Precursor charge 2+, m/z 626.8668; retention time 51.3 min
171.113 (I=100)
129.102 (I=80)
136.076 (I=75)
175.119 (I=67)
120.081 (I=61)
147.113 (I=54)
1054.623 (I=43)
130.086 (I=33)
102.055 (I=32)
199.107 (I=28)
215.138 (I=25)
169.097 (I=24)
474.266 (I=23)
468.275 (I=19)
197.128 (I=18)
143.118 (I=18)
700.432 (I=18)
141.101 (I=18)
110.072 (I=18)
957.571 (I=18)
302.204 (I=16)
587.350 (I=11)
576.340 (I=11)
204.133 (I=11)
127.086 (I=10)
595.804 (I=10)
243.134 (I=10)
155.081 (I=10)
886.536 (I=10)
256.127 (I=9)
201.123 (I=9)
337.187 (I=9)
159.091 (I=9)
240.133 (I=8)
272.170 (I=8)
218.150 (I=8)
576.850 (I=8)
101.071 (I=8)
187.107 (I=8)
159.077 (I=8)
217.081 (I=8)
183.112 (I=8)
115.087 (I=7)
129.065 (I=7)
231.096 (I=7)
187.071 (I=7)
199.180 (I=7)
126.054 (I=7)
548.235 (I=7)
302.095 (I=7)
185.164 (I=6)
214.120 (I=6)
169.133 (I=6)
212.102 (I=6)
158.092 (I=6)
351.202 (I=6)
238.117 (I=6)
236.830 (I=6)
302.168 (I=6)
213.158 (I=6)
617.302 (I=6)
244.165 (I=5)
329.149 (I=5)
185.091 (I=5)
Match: TPPASVLLANAAK [99%]
Chemical formula: C56H97N15O17
Monoisotopic mass: 1251.7187 Da
Error: +0.3 ppm
Bonds covered: 9 of 12
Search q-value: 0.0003
Protein: Large ribosomal subunit protein uL11c (rpl11, A0T0C2)
Order taken from the database: S5-V6, A9-A11
Peak labels: 129.102: y1-H2O, 130.086: y1-NH3, 147.113: y1, 171.113: a2, 199.107: b2, 201.123: y2-NH3, 218.150: y2, 238.117: internal PAS-H2O, 256.127: internal PAS, 474.266: y5, 576.340: y12++, 587.350: y6, 700.432: y7, 886.536: y9, 957.571: y10, 1054.623: y11

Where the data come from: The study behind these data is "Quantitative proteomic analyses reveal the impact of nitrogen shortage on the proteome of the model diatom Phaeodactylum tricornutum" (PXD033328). The sample originates from Phaeodactylum tricornutum. Sample details: strain: Pt1 CCMP2561; material: cells; time: 7 days. Enzyme used for proteolysis: trypsin. Fragmentation: HCD; instrument: Q Exactive HF.